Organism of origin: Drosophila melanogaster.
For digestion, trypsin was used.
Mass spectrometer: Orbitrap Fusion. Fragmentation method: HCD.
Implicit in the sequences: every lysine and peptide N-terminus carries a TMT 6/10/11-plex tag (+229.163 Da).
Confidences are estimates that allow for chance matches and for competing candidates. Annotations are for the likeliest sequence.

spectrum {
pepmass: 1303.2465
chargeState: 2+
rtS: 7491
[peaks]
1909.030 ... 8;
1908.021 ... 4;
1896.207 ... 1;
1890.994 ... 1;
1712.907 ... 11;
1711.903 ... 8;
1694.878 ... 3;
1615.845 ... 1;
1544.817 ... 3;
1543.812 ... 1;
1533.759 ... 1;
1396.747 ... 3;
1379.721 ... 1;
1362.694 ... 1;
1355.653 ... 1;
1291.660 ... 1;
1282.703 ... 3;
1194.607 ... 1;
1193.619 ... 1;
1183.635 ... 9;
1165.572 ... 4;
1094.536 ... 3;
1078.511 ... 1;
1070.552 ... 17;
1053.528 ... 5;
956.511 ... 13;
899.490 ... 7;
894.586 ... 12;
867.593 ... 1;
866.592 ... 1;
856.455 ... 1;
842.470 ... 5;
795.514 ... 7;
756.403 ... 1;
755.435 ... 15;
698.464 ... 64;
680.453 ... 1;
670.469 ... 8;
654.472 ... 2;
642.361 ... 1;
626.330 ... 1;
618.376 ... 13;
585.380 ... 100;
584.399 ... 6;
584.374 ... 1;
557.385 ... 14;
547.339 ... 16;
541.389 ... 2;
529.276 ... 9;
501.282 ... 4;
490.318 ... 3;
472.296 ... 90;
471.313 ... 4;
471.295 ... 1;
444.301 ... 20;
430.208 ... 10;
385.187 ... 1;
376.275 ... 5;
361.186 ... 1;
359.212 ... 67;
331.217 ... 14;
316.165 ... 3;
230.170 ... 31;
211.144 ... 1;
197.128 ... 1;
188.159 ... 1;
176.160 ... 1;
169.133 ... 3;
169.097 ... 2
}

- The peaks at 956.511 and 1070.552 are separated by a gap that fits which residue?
  The peaks are 114.041 apart, matching asparagine (N) with residue mass 114.043.

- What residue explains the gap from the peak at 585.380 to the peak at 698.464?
  The observed gap, 113.084, agrees with the residue mass of leucine or isoleucine (L/I), 113.084.

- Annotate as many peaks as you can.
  [(169.097, "internal-PA"), (169.133, "internal-PV-CO"), (197.128, "internal-PV"), (211.144, "internal-LP"), (230.170, "whole tag"), (316.165, "internal-PAF"), (331.217, "a1"), (359.212, "b1"), (361.186, "internal-FNV"), (376.275, "y1"), (430.208, "internal-PAFN"), (444.301, "a2"), (472.296, "b2"), (490.318, "y2"), (529.276, "internal-PAFNV"), (547.339, "y3"), (557.385, "a3"), (585.380, "b3"), (618.376, "y4"), (626.330, "internal-PVPAFN"), (642.361, "internal-PAFNVI"), (670.469, "a4"), (680.453, "b4-H2O"), (698.464, "b4"), (755.435, "y5"), (795.514, "b5"), (842.470, "y6"), (856.455, "y15++"), (866.592, "a6"), (894.586, "b6"), (899.490, "y7"), (956.511, "y8"), (1053.528, "y9-NH3"), (1070.552, "y9"), (1183.635, "y10"), (1282.703, "y11"), (1379.721, "y12-NH3"), (1396.747, "y12"), (1543.812, "y13"), (1694.878, "y15-NH3"), (1711.903, "y15"), (1712.907, "y15 M+1"), (1890.994, "y17-NH3"), (1908.021, "y17"), (1909.030, "y17 M+1")]

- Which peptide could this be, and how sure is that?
  EIILPVPAFNVINGGSHAGNK
Est. probability: 99%
Alternative assignments: none close